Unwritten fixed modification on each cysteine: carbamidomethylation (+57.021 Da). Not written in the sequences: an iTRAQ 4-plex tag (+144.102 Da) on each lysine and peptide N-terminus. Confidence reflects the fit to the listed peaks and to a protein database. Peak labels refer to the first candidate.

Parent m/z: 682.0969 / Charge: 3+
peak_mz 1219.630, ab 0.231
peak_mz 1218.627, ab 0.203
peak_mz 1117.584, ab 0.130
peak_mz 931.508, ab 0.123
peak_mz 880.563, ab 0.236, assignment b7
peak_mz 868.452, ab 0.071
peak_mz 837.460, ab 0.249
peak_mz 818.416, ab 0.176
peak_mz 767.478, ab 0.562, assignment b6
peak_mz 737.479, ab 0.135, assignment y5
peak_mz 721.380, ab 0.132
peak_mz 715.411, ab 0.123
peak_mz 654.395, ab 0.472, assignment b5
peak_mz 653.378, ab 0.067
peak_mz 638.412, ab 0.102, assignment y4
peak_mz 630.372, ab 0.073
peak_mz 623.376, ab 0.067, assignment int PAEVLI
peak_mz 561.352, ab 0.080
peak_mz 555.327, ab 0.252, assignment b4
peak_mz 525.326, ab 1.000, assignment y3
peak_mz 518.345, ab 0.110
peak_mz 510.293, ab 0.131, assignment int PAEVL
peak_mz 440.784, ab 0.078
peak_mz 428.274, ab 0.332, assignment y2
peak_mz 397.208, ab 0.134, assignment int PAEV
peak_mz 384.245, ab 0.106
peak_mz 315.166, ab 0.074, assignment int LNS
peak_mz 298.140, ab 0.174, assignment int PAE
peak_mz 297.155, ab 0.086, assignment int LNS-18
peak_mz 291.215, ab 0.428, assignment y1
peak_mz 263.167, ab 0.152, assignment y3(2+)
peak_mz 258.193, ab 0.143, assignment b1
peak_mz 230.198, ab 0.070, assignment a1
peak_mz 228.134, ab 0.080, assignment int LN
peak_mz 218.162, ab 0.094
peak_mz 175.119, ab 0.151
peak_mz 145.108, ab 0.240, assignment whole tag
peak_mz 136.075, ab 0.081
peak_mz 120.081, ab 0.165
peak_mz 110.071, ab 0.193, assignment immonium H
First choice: IPAEVLILNSIVLPHK
How sure: very strong
Lower-ranked matches: none found
Mods: only the fixed ones | Bonds covered: 10 of 15 | Species: Mus musculus | Neutral mass: 2043.269 Da | Order not shown by the fragments: P2-E4, L8-I11

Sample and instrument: This one is from Mus musculus. Recorded for this sample: material: sperm; itraq mix: Cmtm4 knockout and wild type. Proteolysis: trypsin. The instrument was Q Exactive.